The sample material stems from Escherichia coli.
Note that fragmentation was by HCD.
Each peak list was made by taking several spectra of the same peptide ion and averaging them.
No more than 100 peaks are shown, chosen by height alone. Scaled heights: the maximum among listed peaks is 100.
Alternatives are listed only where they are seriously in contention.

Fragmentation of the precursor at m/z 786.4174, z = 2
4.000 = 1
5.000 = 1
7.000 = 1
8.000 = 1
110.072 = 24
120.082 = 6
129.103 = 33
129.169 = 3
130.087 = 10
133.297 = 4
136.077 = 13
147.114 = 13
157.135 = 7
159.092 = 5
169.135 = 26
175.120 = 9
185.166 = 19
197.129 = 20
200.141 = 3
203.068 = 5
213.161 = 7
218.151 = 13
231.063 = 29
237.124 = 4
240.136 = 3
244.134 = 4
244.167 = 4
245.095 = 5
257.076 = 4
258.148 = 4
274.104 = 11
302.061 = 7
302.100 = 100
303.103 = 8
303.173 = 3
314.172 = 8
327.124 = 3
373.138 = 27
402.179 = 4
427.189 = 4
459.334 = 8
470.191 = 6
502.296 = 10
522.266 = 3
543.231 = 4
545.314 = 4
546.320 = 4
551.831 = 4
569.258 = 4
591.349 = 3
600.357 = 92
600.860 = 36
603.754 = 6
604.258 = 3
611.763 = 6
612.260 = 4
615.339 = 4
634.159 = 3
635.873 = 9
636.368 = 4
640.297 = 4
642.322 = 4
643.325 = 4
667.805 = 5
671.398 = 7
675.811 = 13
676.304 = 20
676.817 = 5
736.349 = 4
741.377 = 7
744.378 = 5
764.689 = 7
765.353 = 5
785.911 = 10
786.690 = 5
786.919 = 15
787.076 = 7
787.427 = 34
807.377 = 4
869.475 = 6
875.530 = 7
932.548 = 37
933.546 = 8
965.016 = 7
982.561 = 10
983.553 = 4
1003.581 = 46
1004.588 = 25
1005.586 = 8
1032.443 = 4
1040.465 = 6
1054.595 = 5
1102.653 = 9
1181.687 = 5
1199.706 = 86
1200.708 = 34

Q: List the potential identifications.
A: {"DDAAPVAGSTLDKIAK": 0.99}

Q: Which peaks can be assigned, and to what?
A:
ion	m/z
y1-H2O	129.103
y1-NH3	130.087
y1	147.114
internal-PV-CO	169.135
internal-PV	197.129
y2-H2O	200.141
a2	203.068
y2	218.151
b2	231.063
internal-AAP	240.136
internal-DK	244.134
a3	274.104
b3	302.100
b3 isotope	303.103
b4	373.138
y4	459.334
b5	470.191
y10++	502.296
y11++	551.831
b6	569.258
y12-H2O++	591.349
y12++	600.357
y12++ isotope	600.860
y13++	635.873
y13++ isotope	636.368
b7	640.297
y14++	671.398
y8	875.530
y9	932.548
y9 isotope	933.546
y10	1003.581
y10 isotope	1004.588
y10 2nd isotope	1005.586
y11	1102.653
y12-H2O	1181.687
y12	1199.706
y12 isotope	1200.708

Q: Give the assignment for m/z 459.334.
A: The identity of the m/z 459.334 peak is y4: the last 4 residues (KIAK), charge 1+.

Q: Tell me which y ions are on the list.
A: y1, y2, y4, y8, y9, y10, y11, y12, y13 and y14.

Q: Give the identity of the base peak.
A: The peak at m/z 302.100 is assigned to b3, which represents the first 3 residues (DDA), charge 1+.